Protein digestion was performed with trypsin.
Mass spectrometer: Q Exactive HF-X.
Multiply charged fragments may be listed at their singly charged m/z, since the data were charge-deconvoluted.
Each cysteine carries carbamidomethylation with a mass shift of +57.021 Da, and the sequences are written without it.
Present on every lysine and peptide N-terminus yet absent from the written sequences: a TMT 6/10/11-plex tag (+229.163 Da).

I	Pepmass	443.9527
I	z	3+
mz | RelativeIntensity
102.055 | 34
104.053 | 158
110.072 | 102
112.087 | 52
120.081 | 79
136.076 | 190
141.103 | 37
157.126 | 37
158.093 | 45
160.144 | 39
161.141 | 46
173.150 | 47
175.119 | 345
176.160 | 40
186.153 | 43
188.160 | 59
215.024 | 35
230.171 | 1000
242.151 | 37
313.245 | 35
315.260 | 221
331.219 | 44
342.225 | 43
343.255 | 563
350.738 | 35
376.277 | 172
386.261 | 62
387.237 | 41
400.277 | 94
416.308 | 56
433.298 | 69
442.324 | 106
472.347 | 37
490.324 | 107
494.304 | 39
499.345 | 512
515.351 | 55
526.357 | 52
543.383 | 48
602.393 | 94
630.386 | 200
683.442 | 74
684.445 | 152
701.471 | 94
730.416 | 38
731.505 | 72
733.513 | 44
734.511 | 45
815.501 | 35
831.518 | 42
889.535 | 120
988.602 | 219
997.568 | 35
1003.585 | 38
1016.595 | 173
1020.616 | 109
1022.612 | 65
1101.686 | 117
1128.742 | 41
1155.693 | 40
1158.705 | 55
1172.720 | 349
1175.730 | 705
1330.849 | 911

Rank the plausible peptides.
LVGMPAKR
Match confidence: 0.98

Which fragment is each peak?
104.053 (imm M) | 112.087 (imm R-NH3) | 158.093 (y(1)-NH3) | 175.119 (y(1)) | 230.171 (cleaved tag) | 315.260 (a(1)) | 342.225 (y(4)-NH3++) | 343.255 (b(1)) | 350.738 (y(4)++) | 442.324 (b(2)) | 494.304 (y(7)++) | 499.345 (b(3)) | 515.351 (y(2)-NH3) | 526.357 (int(PAK)) | 602.393 (a(4)) | 630.386 (b(4)) | 683.442 (y(4)-NH3)

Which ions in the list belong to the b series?
b1, b2, b3 and b4.

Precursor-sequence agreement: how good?
Theoretical m/z 443.9529; mass error -0.4 ppm.

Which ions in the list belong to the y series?
y1, y4 and y7.